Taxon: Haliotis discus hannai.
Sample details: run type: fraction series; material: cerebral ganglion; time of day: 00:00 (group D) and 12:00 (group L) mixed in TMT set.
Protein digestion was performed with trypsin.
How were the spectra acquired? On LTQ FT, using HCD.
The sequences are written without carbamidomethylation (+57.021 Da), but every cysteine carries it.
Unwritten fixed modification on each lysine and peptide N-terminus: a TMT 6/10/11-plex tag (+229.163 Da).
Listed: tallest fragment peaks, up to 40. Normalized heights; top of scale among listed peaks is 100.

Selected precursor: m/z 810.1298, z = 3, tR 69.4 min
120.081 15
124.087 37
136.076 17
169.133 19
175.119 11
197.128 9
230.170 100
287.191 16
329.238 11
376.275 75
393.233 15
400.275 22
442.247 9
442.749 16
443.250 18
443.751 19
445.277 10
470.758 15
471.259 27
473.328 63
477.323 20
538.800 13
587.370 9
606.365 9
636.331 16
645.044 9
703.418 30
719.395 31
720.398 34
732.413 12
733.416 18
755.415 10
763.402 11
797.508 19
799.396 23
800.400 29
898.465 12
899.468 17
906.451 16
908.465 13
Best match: VAPEEH(+15.99)PVLLTEAPLNPK (confidence 0.70) or none of these (confidence 0.30)
Measured neutral mass: 2427.368 Da
Fragment ions: y1 = 376.275; y2 = 473.328; y3 = 587.370; y5 = 797.508; y9^2+ = 606.365; b1 = 329.238; b2 = 400.275; b5 = 755.415; b6 = 908.465; tag ion = 230.170